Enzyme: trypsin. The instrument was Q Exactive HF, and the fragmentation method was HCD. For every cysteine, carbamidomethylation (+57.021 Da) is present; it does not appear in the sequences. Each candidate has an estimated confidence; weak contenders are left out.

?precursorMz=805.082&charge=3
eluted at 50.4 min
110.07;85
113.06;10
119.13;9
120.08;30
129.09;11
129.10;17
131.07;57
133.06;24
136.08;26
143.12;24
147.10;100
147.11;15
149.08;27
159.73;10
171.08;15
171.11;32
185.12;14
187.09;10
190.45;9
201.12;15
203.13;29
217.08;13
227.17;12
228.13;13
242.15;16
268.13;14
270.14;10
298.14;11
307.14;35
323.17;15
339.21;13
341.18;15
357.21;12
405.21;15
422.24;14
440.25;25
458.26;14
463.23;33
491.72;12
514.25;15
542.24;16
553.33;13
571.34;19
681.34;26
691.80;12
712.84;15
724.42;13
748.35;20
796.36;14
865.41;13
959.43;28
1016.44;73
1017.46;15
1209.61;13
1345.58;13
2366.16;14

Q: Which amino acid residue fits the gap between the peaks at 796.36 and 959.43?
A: The gap amounts to 163.07; the matching residue is tyrosine (Y) at residue mass 163.06.

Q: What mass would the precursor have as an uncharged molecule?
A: 2412.224 Da, calculated as (m/z − 1.00728) × 3.

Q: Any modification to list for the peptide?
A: Negative.

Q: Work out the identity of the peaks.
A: 147.11 (y1 +K); 307.14 (y2 +C); 463.23 (y4 +GV); 681.34 (y6 +AF); 796.36 (y7 +D); 959.43 (y8 +Y); 1016.44 (y9 +G); 1345.58 (y12 +ESI); 865.41 (y16++); 171.11 (b2 +GL); 458.26 (b5 +TSV); 571.34 (b6 +I); 129.10 (y1-H2O); 341.18 (b4-H2O); 440.25 (b5-H2O); 553.33 (b6-H2O); 143.12 (a2); 514.25 (int(PSTVE)); 120.08 (imm. F); 136.08 (imm. Y)

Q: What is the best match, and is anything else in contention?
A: GLTSVIIPSTVESIGYDAFGVCK
How sure: secure, 99%